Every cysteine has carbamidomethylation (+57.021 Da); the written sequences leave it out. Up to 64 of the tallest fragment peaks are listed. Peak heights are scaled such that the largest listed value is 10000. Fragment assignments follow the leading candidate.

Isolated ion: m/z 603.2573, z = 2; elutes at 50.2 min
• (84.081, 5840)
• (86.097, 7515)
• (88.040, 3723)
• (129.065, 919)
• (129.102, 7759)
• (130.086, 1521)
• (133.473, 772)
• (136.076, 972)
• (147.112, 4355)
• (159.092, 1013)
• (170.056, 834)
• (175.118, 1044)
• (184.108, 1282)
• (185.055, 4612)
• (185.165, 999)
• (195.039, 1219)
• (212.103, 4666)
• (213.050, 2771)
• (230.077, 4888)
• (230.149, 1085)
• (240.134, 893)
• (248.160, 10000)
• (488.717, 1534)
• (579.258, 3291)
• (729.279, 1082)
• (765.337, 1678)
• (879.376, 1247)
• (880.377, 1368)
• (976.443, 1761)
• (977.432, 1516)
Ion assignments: {"y1": 147.112, "y2": 248.160, "y5": 579.258, "y6": 765.337, "y7": 879.376, "y8": 976.443, "y8²⁺": 488.717, "b2": 230.077, "y1-H2O": 129.102, "y1-NH3": 130.086, "y2-H2O": 230.149, "b2-NH3": 213.050, "a1": 88.040, "internal NP-CO": 184.108, "internal NP": 212.103, "internal PNWTDD": 729.279, "K-NH3 immonium": 84.081, "W immonium": 159.092, "y7+i": 880.377}
Best candidate: DNPNWTDDTK
Conf.: near certain
Molecular formula: C50H72N14O21
Precursor error: +0.3 ppm
Intensity explained: 74%
Cleavages seen: 6 of 9
Organism: Glycine max
Neutral mass: 1204.500 Da

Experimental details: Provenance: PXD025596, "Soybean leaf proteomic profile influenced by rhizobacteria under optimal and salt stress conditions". Sample species: Glycine max. Soybean seeds were inoculated with the rhizobacteria Rhizobium sp. SL42, Hydrogenophaga sp. SL48, or both, with or without Bradyrhizobium japonicum, and grown under optimal or 150 mM NaCl conditions. Leaf proteomes were compared between inoculated and control plants to study growth promotion and salt stress responses. Proteolysis: trypsin. Instrument used: Q Exactive HF.